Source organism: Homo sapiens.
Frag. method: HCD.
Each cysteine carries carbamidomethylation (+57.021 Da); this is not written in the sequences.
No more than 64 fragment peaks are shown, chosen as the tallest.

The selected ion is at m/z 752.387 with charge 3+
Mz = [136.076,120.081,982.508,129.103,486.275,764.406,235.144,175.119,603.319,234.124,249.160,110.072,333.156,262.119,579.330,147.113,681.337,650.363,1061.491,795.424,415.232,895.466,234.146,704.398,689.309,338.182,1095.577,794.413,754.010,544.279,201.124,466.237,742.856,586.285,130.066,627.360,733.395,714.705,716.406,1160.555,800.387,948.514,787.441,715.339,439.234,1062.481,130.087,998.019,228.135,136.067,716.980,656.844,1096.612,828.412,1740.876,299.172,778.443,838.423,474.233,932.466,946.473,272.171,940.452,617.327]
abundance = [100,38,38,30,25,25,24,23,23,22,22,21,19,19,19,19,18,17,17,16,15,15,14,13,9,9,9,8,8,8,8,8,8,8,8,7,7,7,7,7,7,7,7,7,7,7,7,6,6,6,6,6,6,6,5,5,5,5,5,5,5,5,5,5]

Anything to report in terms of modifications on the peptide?
No, nothing to report.

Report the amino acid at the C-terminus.
Lysine (K).

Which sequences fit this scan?
NFALGKGDEEVISTLHYFSK 0.99

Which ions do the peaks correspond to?
147.113 -> y1; 234.146 -> y2; 544.279 -> y4; 681.337 -> y5; 794.413 -> y6; 895.466 -> y7; 982.508 -> y8; 1095.577 -> y9; 262.119 -> b2; 333.156 -> b3; 1061.491 -> b10; 1160.555 -> b11; 129.103 -> y1-H2O; 130.087 -> y1-NH3; 439.234 -> y7-H2O²⁺; 234.124 -> a2; 201.124 -> int IS; 110.072 -> H immonium; 120.081 -> F immonium; 136.076 -> Y immonium

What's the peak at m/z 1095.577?
m/z 1095.577 is y9: the last 9 residues (ISTLHYFSK), charge 1+.

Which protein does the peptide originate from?
DCC-interacting protein 13-beta (APPL2, Q8NEU8), residues 72 to 91.

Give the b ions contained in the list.
b2, b3, b10 and b11.